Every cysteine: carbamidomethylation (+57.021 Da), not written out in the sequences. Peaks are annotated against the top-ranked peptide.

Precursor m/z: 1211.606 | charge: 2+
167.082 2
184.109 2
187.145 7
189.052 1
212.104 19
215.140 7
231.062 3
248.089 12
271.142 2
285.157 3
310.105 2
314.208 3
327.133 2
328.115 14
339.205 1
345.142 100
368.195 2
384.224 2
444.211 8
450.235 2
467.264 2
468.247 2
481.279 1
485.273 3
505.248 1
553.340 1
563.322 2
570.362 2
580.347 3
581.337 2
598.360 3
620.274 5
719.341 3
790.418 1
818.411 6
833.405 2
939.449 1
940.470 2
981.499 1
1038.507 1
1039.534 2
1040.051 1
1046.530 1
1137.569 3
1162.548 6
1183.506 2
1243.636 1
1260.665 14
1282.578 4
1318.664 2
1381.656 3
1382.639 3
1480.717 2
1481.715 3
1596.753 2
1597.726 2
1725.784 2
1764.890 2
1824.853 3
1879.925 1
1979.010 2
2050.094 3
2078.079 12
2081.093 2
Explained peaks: 184.109 [PN-CO internal]; 187.145 [a2]; 212.104 [PN internal]; 215.140 [b2]; 231.062 [y2-NH3]; 248.089 [y2]; 271.142 [VNG internal]; 285.157 [NGI internal]; 314.208 [b3]; 327.133 [y3-H2O]; 328.115 [y3-NH3]; 345.142 [y3]; 384.224 [IVNG internal]; 444.211 [y4]; 467.264 [b5-H2O]; 468.247 [b5-NH3]; 485.273 [b5]; 505.248 [PPFY internal]; 570.362 [a6]; 580.347 [b6-H2O]; 581.337 [b6-NH3]; 598.360 [b6]; 620.274 [PPFYD internal]; 719.341 [PPFYDV internal]; 940.470 [b16 2+]; 981.499 [b17-NH3 2+]; 1039.534 [b18 2+]; 1162.548 [y10]; 1243.636 [b11-NH3]; 1260.665 [b11]; 1481.715 [y12]; 1596.753 [y13]; 1725.784 [y14]; 1764.890 [b15]; 1824.853 [y15]; 1879.925 [b16]; 1979.010 [b17]; 2078.079 [b18]
Possible sequences:
1. TIVNGIVEDYRPPFYDVVPND [firm]
Monoisotopic mass: 2421.1852 Da; Share of listed intensity explained: 83%; Stretches of unproven order: T1-I2, N4-G5, Y10-R11, P12-Y15, N20-D21

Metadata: Material from Homo sapiens was analysed. Ion dissociation was performed by HCD.